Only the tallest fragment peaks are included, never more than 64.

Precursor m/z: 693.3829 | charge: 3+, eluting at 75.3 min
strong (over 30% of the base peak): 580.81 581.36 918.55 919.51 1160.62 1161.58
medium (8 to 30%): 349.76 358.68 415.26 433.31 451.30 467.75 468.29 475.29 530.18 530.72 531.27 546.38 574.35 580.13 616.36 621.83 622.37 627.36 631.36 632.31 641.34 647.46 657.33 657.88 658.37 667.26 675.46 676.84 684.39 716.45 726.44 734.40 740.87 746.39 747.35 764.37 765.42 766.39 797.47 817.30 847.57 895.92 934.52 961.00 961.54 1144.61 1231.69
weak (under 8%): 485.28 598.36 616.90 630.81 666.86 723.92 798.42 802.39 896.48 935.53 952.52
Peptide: (tmtpro)-QLTSLAPEHAQLYFR
Assignment confidence: 99%
Modified residues: a TMTpro tag on the N-terminus | Formula: C89[13C]7H149N23[15N]2O26 | Calculated mass: 2077.1281 Da | Precursor mass error: -0.6 ppm | Bonds covered: 12 of 14 | From protein: long-chain-fatty-acyl-CoA reductase (KY5_8106c, A0A291QNK7) | Position in protein: 502-516 | Protein's organism: Streptomyces formicae | Precursor neutral mass: 2077.127 Da
Identified fragments: 433.31 b1 | 467.75 y7²⁺ | 485.28 y3 | 546.38 b2 | 580.81 y9²⁺ | 598.36 y4 | 616.36 y10²⁺ | 641.34 b9²⁺ | 647.46 b3 | 676.84 b10²⁺ | 716.45 y12²⁺ or b4-H2O | 726.44 y5 | 734.40 b4 | 740.87 b11²⁺ | 797.47 y6 | 798.42 y6 isotope | 847.57 b5 | 918.55 b6 | 919.51 b6 isotope | 934.52 y7 | 935.53 y7 isotope | 952.52 b14²⁺ | 1144.61 b8 | 1160.62 y9 | 1161.58 y9 isotope | 1231.69 y10

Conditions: The biological source of the sample is Streptomyces formicae. Conditions of this sample: material: whole-cell biomass; medium: SFM agar; time: 5 days growth. The enzyme used for digestion was trypsin. Instrument: Orbitrap Eclipse, CID. Fragment m/z values are accurate only to about 0.5.